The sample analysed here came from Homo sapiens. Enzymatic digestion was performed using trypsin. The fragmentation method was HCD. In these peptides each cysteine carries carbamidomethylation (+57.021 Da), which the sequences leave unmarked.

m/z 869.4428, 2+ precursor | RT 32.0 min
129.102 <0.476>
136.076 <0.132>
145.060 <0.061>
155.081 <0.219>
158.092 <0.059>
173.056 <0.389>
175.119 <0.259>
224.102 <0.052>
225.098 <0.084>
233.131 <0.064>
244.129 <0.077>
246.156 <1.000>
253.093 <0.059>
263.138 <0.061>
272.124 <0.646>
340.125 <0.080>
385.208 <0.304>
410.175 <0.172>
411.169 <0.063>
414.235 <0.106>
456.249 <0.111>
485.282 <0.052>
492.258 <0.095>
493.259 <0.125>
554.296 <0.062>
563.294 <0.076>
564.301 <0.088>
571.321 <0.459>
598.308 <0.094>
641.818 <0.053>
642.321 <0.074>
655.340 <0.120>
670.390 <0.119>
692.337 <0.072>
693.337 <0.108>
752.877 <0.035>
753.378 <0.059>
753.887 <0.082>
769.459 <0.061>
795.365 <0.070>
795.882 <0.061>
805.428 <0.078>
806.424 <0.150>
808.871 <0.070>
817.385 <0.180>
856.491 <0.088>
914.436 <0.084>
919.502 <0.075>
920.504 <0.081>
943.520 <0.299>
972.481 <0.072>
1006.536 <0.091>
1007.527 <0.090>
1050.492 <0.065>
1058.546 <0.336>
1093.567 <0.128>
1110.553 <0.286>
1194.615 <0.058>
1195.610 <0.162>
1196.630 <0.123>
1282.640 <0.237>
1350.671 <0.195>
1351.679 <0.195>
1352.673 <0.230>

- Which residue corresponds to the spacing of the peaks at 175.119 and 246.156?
  Subtraction gives 71.037, which matches the residue mass of alanine (A) (71.037).

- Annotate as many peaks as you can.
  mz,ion
175.119,y1
246.156,y2
571.321,y5
670.390,y6
769.459,y7
856.491,y8
943.520,y9
1058.546,y10
1195.610,y11
598.308,y11^2+
1282.640,y12
641.818,y12^2+
173.056,b1
272.124,b2
385.208,b3
456.249,b4
795.365,b7
158.092,y1-NH3
554.296,y5-NH3
1050.492,b10-H2O
145.060,a1
244.129,a2
225.098,internal SH
253.093,internal HD
340.125,internal SHD
642.321,y12^2+ 13C

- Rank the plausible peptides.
    (carb)-EVLASHDSSVVPLDAR | near certain, 99%

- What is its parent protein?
  Conserved oligomeric Golgi complex subunit 6 (COG6, Q9Y2V7), residues 451 to 466.

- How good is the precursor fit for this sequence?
  We calculate m/z 869.4419, so the error is +1.0 ppm.

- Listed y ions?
  y1, y2, y5, y6, y7, y8, y9, y10, y11 and y12.